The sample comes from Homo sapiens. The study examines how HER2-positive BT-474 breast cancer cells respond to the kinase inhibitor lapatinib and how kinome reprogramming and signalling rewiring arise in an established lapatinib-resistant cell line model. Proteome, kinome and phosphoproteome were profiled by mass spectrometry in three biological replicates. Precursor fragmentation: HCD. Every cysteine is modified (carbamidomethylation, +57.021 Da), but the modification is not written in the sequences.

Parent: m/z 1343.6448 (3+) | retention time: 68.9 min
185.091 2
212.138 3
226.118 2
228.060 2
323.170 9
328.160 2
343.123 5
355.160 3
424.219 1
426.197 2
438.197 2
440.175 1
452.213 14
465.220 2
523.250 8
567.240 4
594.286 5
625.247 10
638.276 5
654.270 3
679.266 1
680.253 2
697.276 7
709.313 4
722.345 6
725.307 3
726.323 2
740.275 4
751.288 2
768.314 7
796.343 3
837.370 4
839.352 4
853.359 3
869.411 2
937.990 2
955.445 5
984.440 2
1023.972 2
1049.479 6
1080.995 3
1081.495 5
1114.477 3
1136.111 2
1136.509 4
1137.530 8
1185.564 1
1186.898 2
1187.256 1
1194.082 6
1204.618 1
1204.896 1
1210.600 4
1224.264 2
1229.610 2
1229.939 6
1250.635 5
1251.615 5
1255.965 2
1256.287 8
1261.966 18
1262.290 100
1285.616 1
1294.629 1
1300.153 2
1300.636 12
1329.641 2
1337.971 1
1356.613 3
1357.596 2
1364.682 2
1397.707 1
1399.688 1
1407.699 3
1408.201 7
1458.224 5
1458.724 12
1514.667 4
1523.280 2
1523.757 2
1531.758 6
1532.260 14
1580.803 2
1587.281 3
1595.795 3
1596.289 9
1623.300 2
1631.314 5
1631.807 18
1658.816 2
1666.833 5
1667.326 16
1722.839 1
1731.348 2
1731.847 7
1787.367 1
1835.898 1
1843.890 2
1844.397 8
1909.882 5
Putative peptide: (carb)-SDPPQEAAQFTSQVIILNHPGQISAGYSPVIDCHTAH [secure, 99%]
Modified residues: carbamylation on the N-terminus
Formula: C175H266N50O58S
Cleavages seen: 23 of 36
Organism: Homo sapiens
Precursor neutral mass: 4027.913 Da
Peak identities:
328.160,y3 +TAH
465.220,y4 +H
625.247,y5 +C
740.275,y6 +D
853.359,y7 +I
1049.479,y9 +PV
1136.509,y10 +S
1514.667,y14
1909.882,y18
955.445,y18++
1023.972,y19++ +H
1080.995,y20++ +N
1137.530,y21++ +L
1194.082,y22++ +I
1300.153,y24++ +VI
1407.699,y26++ +SQ
1458.224,y27++ +T
1531.758,y28++ +F
1595.795,y29++ +Q
1631.314,y30++ +A
1666.833,y31++ +A
1731.348,y32++ +E
1843.890,y34++ +PQ
1229.610,y34+++
343.123,b3 +(carb)-SDP
440.175,b4 +P
697.276,b6 +QE
768.314,b7 +A
839.352,b8 +A
1114.477,b10 +QF
1185.564,y22-NH3++
1587.281,y29-NH3++
1722.839,y32-NH3++
228.060,b2-H2O
679.266,b6-H2O
680.253,b6-NH3
751.288,b7-NH3
1337.971,precursor-NH3+++
323.170,int PPQ
355.160,int PQE
426.197,int PQEA
438.197,int DPPQ
452.213,int PPQE
523.250,int PPQEA
594.286,int PPQEAA
1081.495,y20++ M+1
1229.939,y34+++ M+1
1408.201,y26++ M+1
1458.724,y27++ M+1
1532.260,y28++ M+1
1596.289,y29++ M+1
1631.807,y30++ M+1
1667.326,y31++ M+1
1731.847,y32++ M+1